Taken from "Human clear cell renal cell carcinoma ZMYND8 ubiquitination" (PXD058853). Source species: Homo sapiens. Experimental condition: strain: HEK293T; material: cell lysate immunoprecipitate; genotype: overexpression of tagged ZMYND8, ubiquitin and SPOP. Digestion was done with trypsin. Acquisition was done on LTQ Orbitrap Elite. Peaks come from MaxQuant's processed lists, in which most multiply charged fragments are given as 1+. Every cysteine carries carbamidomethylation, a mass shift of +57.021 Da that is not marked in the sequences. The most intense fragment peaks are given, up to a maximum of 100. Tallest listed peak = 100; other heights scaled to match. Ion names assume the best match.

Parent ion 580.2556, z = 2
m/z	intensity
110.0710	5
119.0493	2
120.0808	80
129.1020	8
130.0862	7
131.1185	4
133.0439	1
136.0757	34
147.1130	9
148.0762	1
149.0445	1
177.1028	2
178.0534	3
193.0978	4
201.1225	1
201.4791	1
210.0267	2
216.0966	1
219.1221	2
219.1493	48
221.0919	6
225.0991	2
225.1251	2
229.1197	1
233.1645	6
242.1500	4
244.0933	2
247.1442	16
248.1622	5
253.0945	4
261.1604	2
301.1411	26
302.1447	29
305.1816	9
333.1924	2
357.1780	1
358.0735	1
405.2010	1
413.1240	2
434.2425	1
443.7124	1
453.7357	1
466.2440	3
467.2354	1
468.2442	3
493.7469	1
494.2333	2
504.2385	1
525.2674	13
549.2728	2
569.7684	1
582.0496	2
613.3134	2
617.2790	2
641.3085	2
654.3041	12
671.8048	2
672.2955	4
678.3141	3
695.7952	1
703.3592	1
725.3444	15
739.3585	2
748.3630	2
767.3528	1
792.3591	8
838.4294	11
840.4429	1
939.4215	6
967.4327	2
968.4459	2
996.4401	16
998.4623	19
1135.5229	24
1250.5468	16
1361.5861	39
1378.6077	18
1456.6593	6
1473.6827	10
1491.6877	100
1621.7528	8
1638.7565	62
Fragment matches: 147.1130 is y1 +K; 333.1924 is y2 +W; 434.2425 is y3 +T; 549.2728 is y4 +D; 678.3141 is y5 +E; 792.3591 is y6 +N; 939.4215 is y7 +F; 996.4401 is y8 +G; 221.0919 is b2 +YG; 129.1020 is y1-H2O; 130.0862 is y1-NH3; 193.0978 is a2; 120.0808 is imm F; 136.0757 is imm Y
Rank 1: YGFNEDTWK
Match probability: 99%
PTMs: none; Monoisotopic mass: 1158.4982 Da; Intensity explained: 24%; Backbone bonds with an ion: 8 of 8; Source protein: Pre-mRNA 3'-end-processing factor FIP1 (FIP1L1, Q6UN15); Residues: 178-186; Taxon: Homo sapiens; Observed mass: 1158.497 Da; Termini: one end was not made by the enzyme